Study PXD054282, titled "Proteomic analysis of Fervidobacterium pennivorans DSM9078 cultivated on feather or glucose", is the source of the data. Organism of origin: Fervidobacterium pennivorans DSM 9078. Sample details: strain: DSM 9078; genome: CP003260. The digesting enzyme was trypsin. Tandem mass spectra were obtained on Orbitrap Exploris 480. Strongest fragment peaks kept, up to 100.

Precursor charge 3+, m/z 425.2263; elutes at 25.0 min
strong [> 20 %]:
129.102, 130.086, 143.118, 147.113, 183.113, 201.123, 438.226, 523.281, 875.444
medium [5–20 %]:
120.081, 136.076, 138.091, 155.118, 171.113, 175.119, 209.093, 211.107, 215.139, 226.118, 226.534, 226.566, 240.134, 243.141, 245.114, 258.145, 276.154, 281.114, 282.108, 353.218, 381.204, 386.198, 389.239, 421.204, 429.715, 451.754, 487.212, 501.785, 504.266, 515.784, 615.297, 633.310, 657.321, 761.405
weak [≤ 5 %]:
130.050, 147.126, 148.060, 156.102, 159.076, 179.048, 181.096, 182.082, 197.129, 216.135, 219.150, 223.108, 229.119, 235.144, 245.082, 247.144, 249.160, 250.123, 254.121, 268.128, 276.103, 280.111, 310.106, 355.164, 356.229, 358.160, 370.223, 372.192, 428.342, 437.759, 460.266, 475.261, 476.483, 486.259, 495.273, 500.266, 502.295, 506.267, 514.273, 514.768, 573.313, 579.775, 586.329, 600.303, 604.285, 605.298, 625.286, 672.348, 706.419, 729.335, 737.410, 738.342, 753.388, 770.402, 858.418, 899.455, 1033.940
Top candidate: EVGINKEDIEK [near certain]
Modifications: none | Calculated mass: 1272.6561 Da | Error: +0.7 ppm | Bonds covered: 8 of 10 | From protein: Fe-dependent oxidoreductase, alcohol dehydrogenase (Ferpe_1959, H9UER4) | Residues: 344-354 | Protein's organism: Fervidobacterium pennivorans
Peak annotations:
y(1)-H2O 129.10
y(1)-NH3 130.09
y(1) 147.11
a(2) 201.12
b(2)-H2O 211.11
b(2) 229.12
a(3) 258.15
b(3)-H2O 268.13
y(2) 276.15
int INK 356.23
int EDI 358.16
y(6)++ 381.20
y(3) 389.24
y(7)-NH3++ 429.72
y(7)++ 438.23
y(4)-H2O 486.26
int NKED 487.21
y(4) 504.27
y(9)-H2O++ 514.27
y(9)-NH3++ 514.77
y(9)++ 523.28
y(5)-H2O 615.30
y(5) 633.31
b(7)-NH3 753.39
y(6) 761.41
b(7) 770.40
y(7)-NH3 858.42
y(7) 875.44